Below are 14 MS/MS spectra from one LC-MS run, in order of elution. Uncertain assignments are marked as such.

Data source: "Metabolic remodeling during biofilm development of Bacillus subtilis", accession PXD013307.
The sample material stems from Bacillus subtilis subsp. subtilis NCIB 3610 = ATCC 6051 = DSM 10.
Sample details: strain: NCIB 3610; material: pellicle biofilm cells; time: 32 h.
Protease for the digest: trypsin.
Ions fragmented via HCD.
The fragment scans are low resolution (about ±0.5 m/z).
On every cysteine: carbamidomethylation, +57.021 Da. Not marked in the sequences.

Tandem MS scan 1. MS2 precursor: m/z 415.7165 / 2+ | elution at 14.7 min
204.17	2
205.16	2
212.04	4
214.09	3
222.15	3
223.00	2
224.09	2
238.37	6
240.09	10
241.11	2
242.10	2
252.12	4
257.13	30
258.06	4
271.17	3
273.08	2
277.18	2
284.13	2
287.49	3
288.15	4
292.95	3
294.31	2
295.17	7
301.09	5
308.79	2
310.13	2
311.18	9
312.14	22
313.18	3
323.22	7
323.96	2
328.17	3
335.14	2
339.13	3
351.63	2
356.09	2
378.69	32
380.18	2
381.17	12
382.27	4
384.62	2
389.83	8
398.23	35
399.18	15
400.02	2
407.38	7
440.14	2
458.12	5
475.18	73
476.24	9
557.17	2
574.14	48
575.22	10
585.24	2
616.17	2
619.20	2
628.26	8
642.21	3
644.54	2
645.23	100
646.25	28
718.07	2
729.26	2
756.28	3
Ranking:
#1 GQAVYHR - 0.95
Precursor error: -1.2 ppm | Intensity explained: 60% | Protein: Uncharacterized protein YgxA (ygxA, Q04385) | Protein's organism: Bacillus subtilis
Fragment ions: 645.23 y5; 475.18 y3; 574.14 y4; 257.13 b3; 646.25 y5 isotope; 312.14 y2; 575.22 y4 isotope; 240.09 b3-NH3; 476.24 y3 isotope; 295.17 y2-NH3; 458.12 y3-NH3; 756.28 y6-NH3; 339.13 b4-NH3; 356.09 b4

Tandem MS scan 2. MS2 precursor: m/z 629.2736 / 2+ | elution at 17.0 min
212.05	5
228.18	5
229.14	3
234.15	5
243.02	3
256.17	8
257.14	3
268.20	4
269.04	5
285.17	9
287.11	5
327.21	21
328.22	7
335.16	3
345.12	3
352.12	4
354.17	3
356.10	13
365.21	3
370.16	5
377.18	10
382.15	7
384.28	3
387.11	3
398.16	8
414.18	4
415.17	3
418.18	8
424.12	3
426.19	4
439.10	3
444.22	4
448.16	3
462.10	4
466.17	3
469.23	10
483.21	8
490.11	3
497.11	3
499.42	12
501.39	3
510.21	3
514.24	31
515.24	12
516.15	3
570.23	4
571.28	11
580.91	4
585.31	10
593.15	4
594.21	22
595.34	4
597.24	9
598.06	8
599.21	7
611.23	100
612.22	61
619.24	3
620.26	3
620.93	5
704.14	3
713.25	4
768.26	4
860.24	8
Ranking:
#1 [Gln->pyro-Glu]-QQHIEEM[Oxidation]ESK - 0.60
#2 PYHFDHNGDR - 0.15
Fragment ions for the leading candidate: 377.18 b3; 212.05 a2; 234.15 y2; 768.26 y6; 490.11 b4; 510.21 y4; 619.24 b5

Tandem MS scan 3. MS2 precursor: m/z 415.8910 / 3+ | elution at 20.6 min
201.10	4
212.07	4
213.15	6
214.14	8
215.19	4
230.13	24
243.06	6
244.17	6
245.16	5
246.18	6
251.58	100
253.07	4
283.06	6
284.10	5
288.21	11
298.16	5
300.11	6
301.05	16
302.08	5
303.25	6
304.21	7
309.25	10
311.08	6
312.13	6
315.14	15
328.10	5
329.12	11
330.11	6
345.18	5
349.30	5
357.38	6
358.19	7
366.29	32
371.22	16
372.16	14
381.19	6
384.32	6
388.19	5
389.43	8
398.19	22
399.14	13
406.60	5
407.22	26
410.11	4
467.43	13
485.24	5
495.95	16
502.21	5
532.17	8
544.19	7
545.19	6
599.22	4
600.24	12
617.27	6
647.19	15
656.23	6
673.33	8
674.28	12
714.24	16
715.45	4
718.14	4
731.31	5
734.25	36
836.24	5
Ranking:
#1 GVVGPYEGSKPR - 0.90
Precursor error: -0.1 ppm | Intensity explained: 9% | Protein: DNA translocase SpoIIIE (spoIIIE, P21458) | Protein's organism: Bacillus subtilis
Fragment ions: 495.95 y9++; 371.22 b8-H2O++; 467.43 y8++; 673.33 y6; 544.19 y5

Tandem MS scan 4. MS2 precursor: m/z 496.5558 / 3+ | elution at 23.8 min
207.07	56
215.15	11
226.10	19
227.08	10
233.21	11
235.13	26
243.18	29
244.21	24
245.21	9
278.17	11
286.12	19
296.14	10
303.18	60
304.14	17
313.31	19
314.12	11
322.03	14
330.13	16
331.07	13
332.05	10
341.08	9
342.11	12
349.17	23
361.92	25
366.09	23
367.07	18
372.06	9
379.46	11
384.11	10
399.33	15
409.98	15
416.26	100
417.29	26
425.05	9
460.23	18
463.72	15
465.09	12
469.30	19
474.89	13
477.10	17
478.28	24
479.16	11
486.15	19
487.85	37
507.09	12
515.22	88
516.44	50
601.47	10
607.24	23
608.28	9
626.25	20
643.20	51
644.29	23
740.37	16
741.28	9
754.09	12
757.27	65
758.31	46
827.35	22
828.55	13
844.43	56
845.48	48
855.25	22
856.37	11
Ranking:
#1 KNENM[Oxidation]TFEEAMK - 0.90
Precursor error: +1.6 ppm | Intensity explained: 12% | Protein: Exodeoxyribonuclease 7 small subunit (xseB, P54522) | Protein's organism: Bacillus subtilis
Fragment ions: 243.18 b2; 478.28 y4; 607.24 y5; 349.17 y3; 226.10 b2-NH3; 486.15 b4; 460.23 y4-H2O; 215.15 a2; 278.17 y2; 608.28 y5 isotope

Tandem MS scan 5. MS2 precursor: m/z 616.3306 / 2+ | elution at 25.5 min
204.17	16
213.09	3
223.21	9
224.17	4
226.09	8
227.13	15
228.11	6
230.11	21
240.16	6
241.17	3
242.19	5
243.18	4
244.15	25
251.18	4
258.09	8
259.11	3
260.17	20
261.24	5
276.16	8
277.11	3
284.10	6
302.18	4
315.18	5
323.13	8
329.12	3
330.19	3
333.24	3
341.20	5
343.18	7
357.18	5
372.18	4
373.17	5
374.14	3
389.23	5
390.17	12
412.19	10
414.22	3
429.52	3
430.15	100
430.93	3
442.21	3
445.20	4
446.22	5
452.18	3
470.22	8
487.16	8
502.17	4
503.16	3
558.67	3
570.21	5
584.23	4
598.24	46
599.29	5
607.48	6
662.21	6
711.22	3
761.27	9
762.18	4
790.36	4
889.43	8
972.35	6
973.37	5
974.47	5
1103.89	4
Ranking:
#1 DNIKVTDADIK - 0.99
Precursor error: +0.9 ppm | Intensity explained: 21% | Protein: Foldase protein PrsA (prsA, P24327) | Protein's organism: Bacillus subtilis
Fragment ions: 230.11 b2; 260.17 y2; 761.27 y7; 889.43 y8; 343.18 b3; 662.21 y6; 972.35 b9; 357.18 y3-H2O; 570.21 b5; 315.18 a3; 446.22 y4; 242.19 y2-H2O; 973.37 b9 isotope; 762.18 y7 isotope; 213.09 b2-NH3

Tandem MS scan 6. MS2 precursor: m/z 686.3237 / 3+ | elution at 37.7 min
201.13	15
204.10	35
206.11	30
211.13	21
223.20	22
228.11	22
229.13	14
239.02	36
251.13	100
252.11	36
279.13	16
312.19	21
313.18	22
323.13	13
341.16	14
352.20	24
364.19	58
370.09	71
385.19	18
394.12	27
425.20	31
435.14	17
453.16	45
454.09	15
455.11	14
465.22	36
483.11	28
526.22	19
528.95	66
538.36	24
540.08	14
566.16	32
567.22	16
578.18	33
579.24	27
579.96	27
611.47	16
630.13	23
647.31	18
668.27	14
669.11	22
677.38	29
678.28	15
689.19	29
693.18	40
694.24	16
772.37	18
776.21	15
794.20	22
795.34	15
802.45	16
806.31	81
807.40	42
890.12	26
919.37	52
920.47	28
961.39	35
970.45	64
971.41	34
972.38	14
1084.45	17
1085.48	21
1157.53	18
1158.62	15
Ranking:
#1 MFDIEEAHNPAIYHVDR - 0.90
Precursor error: +1.0 ppm | Intensity explained: 22% | Protein: Trifunctional nucleotide phosphoesterase protein YfkN (yfkN, O34313) | Protein's organism: Bacillus subtilis
Fragment ions: 251.13 a2; 970.45 y8; 971.41 y8 isotope; 689.19 y5; 394.12 b3; 890.12 y15++; 526.22 y4; 647.31 y11++; 1084.45 y9; 802.45 y6; 279.13 b2; 611.47 y10++; 776.21 y13++

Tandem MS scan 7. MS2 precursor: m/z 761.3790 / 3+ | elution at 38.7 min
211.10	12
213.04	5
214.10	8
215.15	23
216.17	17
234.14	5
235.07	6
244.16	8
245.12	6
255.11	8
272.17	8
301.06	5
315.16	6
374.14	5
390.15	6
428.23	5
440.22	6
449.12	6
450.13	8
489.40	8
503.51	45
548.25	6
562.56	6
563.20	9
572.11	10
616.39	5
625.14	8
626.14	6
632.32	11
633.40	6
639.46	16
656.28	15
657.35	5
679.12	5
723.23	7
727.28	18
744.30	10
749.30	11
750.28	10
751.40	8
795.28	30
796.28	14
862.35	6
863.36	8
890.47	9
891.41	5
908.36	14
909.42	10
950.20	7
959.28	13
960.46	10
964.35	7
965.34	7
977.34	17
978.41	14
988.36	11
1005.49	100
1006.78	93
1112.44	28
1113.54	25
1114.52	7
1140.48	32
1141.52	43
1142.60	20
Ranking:
#1 DRLAAEAYSYHPLYEIQSR - 0.99
Precursor error: +1.1 ppm | Intensity explained: 48% | Protein: Plipastatin synthase subunit D (ppsD, P94459) | Protein's organism: Bacillus subtilis
Fragment ions: 1005.49 y8; 503.51 y8++; 1140.48 b10; 795.28 y6; 727.28 b7; 977.34 b9; 639.46 b11++; 656.28 b6; 908.36 y7; 796.28 y6 isotope; 988.36 y8-NH3; 632.32 y5; 909.42 y7 isotope; 572.11 y9++; 744.30 b13++; 890.47 b8 or b15++; 563.20 y9-NH3++ or y9-H2O++; 255.11 b2-NH3 or b5-H2O++; 272.17 b2; 244.16 a2 or y2-H2O; 489.40 b9++; 390.15 y3; 862.35 a8; 633.40 y5 isotope; 428.23 a4; 657.35 b6 isotope

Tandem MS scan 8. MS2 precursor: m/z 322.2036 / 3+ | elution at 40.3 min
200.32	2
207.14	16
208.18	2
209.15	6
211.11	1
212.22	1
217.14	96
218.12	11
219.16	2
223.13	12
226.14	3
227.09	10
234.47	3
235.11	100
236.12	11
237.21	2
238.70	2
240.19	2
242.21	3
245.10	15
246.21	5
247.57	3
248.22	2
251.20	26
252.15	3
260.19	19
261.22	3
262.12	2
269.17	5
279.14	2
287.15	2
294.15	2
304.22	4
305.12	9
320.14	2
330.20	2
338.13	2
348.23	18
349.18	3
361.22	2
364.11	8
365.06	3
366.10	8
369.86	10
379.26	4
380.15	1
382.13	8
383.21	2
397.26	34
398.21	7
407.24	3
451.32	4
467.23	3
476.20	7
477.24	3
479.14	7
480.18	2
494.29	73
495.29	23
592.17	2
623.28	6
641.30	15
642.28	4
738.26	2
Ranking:
#1 IIPFPHLK - 0.98
Precursor error: -1.7 ppm | Intensity explained: 32% | Protein: TPR repeat-containing protein YsoA (ysoA, P94569) | Protein's organism: Bacillus subtilis
Fragment ions: 494.29 y4; 397.26 y3; 495.29 y4 isotope; 260.19 y2; 641.30 y5; 227.09 b2 or b4-H2O++; 369.86 y6++; 398.21 y3 isotope; 209.15 b2-H2O; 642.28 y5 isotope; 379.26 y3-H2O; 242.21 y2-H2O

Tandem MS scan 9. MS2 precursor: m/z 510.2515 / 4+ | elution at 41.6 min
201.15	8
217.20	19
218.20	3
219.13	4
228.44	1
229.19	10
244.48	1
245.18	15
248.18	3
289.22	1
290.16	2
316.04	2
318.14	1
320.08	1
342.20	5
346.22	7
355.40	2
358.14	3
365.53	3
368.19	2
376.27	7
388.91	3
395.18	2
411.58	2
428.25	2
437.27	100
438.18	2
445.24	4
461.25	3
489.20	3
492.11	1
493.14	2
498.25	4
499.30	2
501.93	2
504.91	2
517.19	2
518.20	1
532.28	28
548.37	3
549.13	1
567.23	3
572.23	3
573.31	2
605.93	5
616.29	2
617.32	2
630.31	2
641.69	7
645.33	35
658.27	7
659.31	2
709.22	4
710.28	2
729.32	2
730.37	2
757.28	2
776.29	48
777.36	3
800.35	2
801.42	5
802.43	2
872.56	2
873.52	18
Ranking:
#1 IRLDCVADSDALHSFYR - 0.90
Precursor error: +1.5 ppm | Intensity explained: 8% | Protein: Uncharacterized N-acetyltransferase YesJ (yesJ, O31513) | Protein's organism: Bacillus subtilis
Fragment ions: 658.27 b5; 605.93 y10++; 709.22 y5; 498.25 b4; 572.23 y4; 548.37 y9++; 659.31 b5 isotope; 710.28 y5 isotope; 504.91 y8++

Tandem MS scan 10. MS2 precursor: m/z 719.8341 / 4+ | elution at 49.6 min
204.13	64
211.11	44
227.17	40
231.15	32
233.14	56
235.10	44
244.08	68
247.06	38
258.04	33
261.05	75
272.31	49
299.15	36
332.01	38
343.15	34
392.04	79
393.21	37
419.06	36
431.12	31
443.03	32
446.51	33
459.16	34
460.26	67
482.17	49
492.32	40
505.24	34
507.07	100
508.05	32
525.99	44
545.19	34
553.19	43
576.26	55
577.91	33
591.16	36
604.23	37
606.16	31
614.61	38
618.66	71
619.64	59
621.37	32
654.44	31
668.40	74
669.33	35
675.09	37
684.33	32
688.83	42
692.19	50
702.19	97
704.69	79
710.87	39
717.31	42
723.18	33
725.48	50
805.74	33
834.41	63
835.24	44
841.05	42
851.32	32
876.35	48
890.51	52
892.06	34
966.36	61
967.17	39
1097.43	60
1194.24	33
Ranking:
#1 MAQHAENHFIGVNCGIMDQFAIGMGK - 0.99
Precursor error: +1.6 ppm | Intensity explained: 24% | Protein: Galactokinase (galK, P39574) | Protein's organism: Bacillus subtilis
Fragment ions: 392.04 y4; 668.40 b12++ or b6; 460.26 b8++; 204.13 y2; 966.36 y9; 1097.43 y10; 576.26 y6; 890.51 b16++; 725.48 b13++; 967.17 y9 isotope; 505.24 y5; 723.18 y7; 851.32 y8

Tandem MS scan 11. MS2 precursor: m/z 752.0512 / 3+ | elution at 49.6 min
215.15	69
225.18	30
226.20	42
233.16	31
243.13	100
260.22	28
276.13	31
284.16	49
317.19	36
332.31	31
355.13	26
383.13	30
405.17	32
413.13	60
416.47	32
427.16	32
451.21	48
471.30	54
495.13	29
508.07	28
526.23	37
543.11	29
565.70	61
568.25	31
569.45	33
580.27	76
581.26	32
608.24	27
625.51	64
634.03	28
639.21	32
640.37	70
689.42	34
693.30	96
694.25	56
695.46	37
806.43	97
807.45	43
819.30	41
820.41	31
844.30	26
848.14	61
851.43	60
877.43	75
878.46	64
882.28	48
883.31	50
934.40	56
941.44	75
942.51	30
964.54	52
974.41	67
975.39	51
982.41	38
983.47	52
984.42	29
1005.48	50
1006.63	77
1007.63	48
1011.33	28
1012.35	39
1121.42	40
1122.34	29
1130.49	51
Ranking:
#1 LESERETEFQQALIEIYR - 0.99
Precursor error: +1.8 ppm | Intensity explained: 37% | Protein: Uric acid degradation bifunctional protein PucL (pucL, O32141) | Protein's organism: Bacillus subtilis
Fragment ions: 243.13 b2; 806.43 y6; 693.30 y5; 1006.63 y16++; 580.27 y4; 877.43 y7; 215.15 a2; 974.41 b8; 625.51 b10++; 694.25 y5 isotope; 975.39 b8 isotope; 1005.48 y8; 451.21 y3; 807.45 y6 isotope; 1121.42 b9; 689.42 b11++; 581.26 y4 isotope; 1122.34 b9 isotope

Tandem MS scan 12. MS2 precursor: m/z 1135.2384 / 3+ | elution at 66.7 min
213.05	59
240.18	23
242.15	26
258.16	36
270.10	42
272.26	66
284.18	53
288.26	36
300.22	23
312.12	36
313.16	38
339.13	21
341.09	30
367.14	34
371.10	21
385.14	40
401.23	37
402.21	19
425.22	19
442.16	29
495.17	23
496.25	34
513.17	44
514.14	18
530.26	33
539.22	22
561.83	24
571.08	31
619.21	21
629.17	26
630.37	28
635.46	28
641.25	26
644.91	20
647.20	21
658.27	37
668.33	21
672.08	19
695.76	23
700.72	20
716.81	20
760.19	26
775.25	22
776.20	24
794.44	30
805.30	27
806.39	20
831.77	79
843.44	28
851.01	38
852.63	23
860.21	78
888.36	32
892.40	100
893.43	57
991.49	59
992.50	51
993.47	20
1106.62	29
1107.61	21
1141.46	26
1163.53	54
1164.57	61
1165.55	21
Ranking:
#1 EAALQKPDWTFLWVGPDATNGDVSFQELLR - 0.99
Precursor error: +1.4 ppm | Intensity explained: 44% | Protein: Putative teichuronic acid biosynthesis glycosyltransferase TuaH (tuaH, O32267) | Protein's organism: Bacillus subtilis
Fragment ions: 892.40 y7; 831.77 y15++; 860.21 y16++; 991.49 y8; 893.43 y7 isotope; 1163.53 y10; 513.17 b5; 270.10 y2-H2O; 385.14 b4; 658.27 y5; 401.23 y3; 288.26 y2; 367.14 b4-H2O; 496.25 y8++ or b5-NH3; 530.26 y4; 1106.62 y9; 843.44 b14++; 805.30 y6; 641.25 b6; 495.17 b5-H2O; 1107.61 y9 isotope; 700.72 b12++; 514.14 b5 isotope

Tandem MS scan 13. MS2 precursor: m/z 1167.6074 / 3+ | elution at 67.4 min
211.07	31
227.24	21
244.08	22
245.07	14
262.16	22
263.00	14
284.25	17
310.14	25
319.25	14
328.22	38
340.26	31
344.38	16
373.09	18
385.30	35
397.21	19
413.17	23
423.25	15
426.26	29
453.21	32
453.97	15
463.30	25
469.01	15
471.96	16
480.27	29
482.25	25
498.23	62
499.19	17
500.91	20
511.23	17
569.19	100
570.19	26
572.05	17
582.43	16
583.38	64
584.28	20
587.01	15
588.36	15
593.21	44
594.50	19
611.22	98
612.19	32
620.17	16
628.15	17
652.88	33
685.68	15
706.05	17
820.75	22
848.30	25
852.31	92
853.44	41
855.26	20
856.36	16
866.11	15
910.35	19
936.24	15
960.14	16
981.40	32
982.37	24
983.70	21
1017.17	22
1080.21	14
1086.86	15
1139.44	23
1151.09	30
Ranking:
#1 TPELGIPFVGGAVGYLSYDM[Oxidation]IPLIEPSVPSHTK - 0.90
Precursor error: +1.6 ppm | Intensity explained: 46% | Protein: Anthranilate synthase component 1 (trpE, P03963) | Protein's organism: Bacillus subtilis
Fragment ions: 569.19 y5; 611.22 b6; 852.31 y8; 498.23 b5; 593.21 b6-H2O; 853.44 y8 isotope; 328.22 b3; 385.30 y3; 652.88 y12++; 612.19 b6 isotope; 981.40 y9; 570.19 y5 isotope; 310.14 b3-H2O; 982.37 y9 isotope; 413.17 a4; 1139.44 b12; 855.26 b8; 499.19 b5 isotope; 960.14 b19-H2O++

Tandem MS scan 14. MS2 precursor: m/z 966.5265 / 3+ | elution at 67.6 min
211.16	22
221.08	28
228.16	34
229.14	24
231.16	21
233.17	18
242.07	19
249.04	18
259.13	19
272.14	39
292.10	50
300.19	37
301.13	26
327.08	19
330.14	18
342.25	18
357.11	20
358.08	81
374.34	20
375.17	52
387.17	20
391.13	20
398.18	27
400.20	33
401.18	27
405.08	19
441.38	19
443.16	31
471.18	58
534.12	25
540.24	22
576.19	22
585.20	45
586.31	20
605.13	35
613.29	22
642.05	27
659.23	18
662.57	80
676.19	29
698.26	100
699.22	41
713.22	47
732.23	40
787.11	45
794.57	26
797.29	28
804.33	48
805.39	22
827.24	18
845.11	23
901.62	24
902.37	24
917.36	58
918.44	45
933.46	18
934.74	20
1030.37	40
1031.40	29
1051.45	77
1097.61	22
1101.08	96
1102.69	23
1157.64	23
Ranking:
#1 [Gln->pyro-Glu]-QVFLNLVNNALTYTPEGGSVAINVKPR - 0.99
Precursor error: +4.5 ppm | Intensity explained: 43% | Protein: Alkaline phosphatase synthesis sensor protein PhoR (phoR, P23545) | Protein's organism: Bacillus subtilis
Fragment ions: 698.26 b6; 1101.08 y21++; 358.08 b3; 662.57 y13++; 1051.45 y20++ or b20++; 471.18 b4; 713.22 y14++; 585.20 b5; 699.22 b6 isotope; 272.14 y2; 400.20 y3; 797.29 b7 or y7; 794.57 y15++; 901.62 y17++; 845.11 y16++; 211.16 b2; 1097.61 y11; 613.29 y5; 586.31 b5 isotope; 330.14 a3